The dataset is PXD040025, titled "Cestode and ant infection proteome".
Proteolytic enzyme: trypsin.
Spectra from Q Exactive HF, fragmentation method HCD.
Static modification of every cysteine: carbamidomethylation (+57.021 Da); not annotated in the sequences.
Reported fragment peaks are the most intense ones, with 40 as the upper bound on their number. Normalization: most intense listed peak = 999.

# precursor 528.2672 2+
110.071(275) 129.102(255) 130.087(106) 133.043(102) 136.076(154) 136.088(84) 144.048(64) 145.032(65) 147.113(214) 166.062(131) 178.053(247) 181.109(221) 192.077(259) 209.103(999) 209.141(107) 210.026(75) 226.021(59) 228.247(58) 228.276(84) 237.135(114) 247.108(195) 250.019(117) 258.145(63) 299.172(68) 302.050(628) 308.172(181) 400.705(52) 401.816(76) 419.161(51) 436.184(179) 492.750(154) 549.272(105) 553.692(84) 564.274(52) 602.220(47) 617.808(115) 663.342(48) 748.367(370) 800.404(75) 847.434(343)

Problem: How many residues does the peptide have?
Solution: 9 residues.

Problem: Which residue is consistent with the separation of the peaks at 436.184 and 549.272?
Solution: The separation is 113.088, consistent with leucine or isoleucine (L/I) at residue mass 113.084.

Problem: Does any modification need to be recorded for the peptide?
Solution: No, none to report.

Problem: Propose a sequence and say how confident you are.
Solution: AHVAQLCEK (prob. 99%)

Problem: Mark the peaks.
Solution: 110.071 = imm(H) | 129.102 = y1-H2O | 130.087 = y1-NH3 | 133.043 = imm(C(cam)) | 147.113 = y1 | 181.109 = a2 | 209.103 = b2 | 209.141 = HV-CO internal | 237.135 = HV internal | 258.145 = y2-H2O | 299.172 = VAQ internal | 308.172 = b3 | 419.161 = y3-NH3 | 436.184 = y3 | 492.750 = y8++ | 549.272 = y4 | 748.367 = y6 | 847.434 = y7

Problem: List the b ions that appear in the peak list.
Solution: b2 and b3.

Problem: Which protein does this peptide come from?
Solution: Clathrin heavy chain (LOC112455739, A0A6J1PUT8, Temnothorax curvispinosus), residues 611 to 619.

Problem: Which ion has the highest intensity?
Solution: It is b2 at m/z 209.103: the first 2 residues (AH), charge 1+.